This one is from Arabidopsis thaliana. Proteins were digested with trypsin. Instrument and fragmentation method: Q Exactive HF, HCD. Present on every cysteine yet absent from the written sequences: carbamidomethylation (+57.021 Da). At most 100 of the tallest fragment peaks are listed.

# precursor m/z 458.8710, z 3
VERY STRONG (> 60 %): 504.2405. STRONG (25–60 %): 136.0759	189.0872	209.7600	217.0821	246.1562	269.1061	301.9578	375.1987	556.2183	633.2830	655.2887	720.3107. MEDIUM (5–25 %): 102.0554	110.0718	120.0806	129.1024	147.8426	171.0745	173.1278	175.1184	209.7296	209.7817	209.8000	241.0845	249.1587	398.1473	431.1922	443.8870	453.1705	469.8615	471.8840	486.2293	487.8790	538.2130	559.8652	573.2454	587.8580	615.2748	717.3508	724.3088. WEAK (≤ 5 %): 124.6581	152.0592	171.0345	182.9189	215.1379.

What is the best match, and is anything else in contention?
MHETGVSEEEAR
Conf.: high

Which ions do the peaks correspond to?
y1 +R = 175.1184 | y2 +A = 246.1562 | y3 +E = 375.1987 | y4 +E = 504.2405 | y5 +E = 633.2830 | y6 +S = 720.3107 | b2 +MH = 269.1061 | b3 +E = 398.1473 | b5 +TG = 556.2183 | b6 +V = 655.2887 | y4-H2O = 486.2293 | y5-H2O = 615.2748 | b5-H2O = 538.2130 | b7-H2O = 724.3088 | SE-CO internal = 189.0872 | SE internal = 217.0821 | E immonium = 102.0554 | H immonium = 110.0718